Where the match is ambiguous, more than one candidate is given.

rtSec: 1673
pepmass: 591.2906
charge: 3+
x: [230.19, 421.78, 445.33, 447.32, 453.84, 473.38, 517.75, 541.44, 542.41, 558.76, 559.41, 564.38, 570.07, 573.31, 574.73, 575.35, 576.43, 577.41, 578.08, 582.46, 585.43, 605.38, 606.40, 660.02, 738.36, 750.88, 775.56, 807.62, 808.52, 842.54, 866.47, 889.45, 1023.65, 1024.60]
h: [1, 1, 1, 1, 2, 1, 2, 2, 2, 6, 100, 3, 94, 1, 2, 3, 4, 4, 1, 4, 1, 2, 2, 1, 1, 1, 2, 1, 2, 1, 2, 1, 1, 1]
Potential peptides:
- (tmt)-NAC(cam)YQPM(ox)SFRPR	0.90
Elemental formula: C73[13C]4H119N22[15N]O21S2
Mass error: +0.2 ppm
Bond coverage: 2 of 11
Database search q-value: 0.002
Source protein: ATPase family AAA domain-containing protein 2 (ATAD2, Q6PL18)
Residues: 783-794
Stretches of unproven order: N1-Y4, P6-R12
Peaks accounted for: 517.75 [y(8)^2], 866.47 [b(5)]

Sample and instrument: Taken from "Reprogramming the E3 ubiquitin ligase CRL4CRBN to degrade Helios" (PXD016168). Organism: Homo sapiens. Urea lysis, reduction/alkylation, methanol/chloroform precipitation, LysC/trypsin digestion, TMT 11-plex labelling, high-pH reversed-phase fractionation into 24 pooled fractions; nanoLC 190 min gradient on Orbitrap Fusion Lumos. Sample conditions: run type: fraction series; strain: Jurkat; material: cells; health: T-cell acute lymphoblastic leukemia cell line; time: 4 hours; tmt channels: vehicle (DMSO) x3, ALV1 1 µM, ALV2 1 µM; fraction: 11. For digestion, trypsin was used. Acquisition details: instrument Orbitrap Fusion Lumos, fragmentation CID. Fragment tolerance: 0.5 m/z.